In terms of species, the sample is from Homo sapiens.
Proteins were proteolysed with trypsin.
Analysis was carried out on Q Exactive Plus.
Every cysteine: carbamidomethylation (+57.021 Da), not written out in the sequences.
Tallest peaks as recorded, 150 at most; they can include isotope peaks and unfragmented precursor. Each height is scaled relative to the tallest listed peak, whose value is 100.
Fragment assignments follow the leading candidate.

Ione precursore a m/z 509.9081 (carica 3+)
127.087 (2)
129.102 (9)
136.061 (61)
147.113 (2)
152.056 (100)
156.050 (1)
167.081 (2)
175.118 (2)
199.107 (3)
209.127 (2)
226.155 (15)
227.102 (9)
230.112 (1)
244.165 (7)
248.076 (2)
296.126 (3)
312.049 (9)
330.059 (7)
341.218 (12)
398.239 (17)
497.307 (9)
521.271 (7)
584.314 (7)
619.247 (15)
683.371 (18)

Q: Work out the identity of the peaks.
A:
- 129.102: y(1)-H2O
- 147.113: y(1)
- 209.127: b(2)-NH3
- 226.155: b(2)
- 244.165: y(2)
- 341.218: y(3)
- 398.239: y(4)
- 497.307: y(5)
- 521.271: b(5)-H3PO4
- 619.247: b(5)
- 683.371: y(7)

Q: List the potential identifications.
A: KPS[Phospho]PEPEGEVGPPK (confidence 0.99)

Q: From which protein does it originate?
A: Interferon regulatory factor 2-binding protein 2 (IRF2BP2, Q7Z5L9), residues 358 to 371.

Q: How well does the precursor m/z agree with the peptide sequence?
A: Against the calculated m/z of 509.9079, the error is +0.4 ppm.